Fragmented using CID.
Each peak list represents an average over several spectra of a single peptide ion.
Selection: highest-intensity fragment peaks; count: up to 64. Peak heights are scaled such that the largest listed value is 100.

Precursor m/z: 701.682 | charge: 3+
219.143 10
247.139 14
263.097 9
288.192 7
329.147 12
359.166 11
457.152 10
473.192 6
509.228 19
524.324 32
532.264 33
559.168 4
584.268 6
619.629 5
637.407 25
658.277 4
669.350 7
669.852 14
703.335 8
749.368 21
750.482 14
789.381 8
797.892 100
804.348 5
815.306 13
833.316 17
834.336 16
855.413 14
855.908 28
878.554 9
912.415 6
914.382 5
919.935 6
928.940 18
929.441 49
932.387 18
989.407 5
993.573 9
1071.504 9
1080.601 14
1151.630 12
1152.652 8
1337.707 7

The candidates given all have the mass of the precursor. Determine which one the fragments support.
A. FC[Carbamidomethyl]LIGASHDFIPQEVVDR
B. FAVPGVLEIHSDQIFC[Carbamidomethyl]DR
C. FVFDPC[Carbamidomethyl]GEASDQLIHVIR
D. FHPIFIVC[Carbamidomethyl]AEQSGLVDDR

C

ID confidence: high
Explained peaks:
  797.892 y14++
  524.324 y4
  855.908 y15++ 13C
  637.407 y5
  749.368 y13++
  509.228 b4
  928.940 y16++
  247.139 b2
  1080.601 y9
  855.413 y15++
  750.482 y6
  1151.630 y10
  219.143 a2
  993.573 y8
  878.554 y7
  263.097 internal FD
  789.381 y14-NH3++
  1152.652 y10 13C
  669.350 y12++
  1337.707 y12
  288.192 y2
  919.935 y16-H2O++
  619.629 y16+++